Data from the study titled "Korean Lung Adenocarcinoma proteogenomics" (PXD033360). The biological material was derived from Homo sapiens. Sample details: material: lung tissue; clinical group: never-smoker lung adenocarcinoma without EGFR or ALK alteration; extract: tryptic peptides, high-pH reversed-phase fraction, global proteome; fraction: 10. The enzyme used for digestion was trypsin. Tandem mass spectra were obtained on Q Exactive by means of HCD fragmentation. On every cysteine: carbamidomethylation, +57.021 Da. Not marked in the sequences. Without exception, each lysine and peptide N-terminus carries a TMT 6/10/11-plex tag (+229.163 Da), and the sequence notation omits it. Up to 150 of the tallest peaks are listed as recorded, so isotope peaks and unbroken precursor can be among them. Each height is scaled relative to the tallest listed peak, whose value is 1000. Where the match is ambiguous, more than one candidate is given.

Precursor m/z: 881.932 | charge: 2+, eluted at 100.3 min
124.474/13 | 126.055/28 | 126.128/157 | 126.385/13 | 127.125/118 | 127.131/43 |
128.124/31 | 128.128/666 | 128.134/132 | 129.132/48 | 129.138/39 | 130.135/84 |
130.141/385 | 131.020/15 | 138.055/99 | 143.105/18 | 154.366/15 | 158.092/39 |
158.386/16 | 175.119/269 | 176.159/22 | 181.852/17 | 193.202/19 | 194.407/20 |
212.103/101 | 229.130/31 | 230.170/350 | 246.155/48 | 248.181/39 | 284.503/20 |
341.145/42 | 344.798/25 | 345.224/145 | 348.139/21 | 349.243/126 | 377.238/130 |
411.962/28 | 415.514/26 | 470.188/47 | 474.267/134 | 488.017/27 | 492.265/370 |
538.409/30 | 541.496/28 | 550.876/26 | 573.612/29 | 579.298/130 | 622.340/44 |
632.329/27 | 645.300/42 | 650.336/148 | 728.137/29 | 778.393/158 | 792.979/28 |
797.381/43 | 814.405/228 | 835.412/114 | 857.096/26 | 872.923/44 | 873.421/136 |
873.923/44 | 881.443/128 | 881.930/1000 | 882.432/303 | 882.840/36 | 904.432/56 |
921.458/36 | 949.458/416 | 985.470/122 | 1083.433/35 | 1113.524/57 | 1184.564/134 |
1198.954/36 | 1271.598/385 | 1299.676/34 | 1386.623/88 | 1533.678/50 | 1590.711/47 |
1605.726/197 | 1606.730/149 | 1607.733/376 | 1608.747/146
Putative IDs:
* FDSAQGNPNEEVAR, near certain, 99%
PTMs: only the fixed ones
Protein match: Folate receptor beta (FOLR2, P14207)
Residues: 208-221
Species: Homo sapiens
Cleavage: one end was not made by the enzyme
Residues whose order the peaks leave open: P8-E10
Assigned peaks: 881.93 = precursor(2+); 128.13 = tag reporter; 949.46 = b7; 130.14 = tag reporter; 1271.60 = y12; 492.27 = b2; 230.17 = cleaved tag; 882.43 = precursor(2+) iso1; 175.12 = y1; 814.41 = y7; 778.39 = b5; 126.13 = tag reporter; 650.34 = b4; 345.22 = y3; 873.42 = precursor-NH3(2+); 474.27 = y4; 1184.56 = y11; 128.13 = tag reporter; 579.30 = b3; 377.24 = b1; 349.24 = a1; 985.47 = y9; 127.13 = tag reporter; 835.41 = b6; 212.10 = NP internal; 1386.62 = y13; 130.14 = tag reporter; 1113.52 = y10; 246.16 = y2; 129.13 = tag reporter; 470.19 = PNEE internal; 872.92 = precursor-H2O(2+); 873.92 = precursor-NH3(2+) iso1; 622.34 = a4; 797.38 = y7-NH3; 127.13 = tag reporter; 341.15 = PNE internal; 129.14 = tag reporter; 158.09 = y1-NH3; 921.46 = a7; 128.12 = tag reporter; 229.13 = y2-NH3; 632.33 = b4-H2O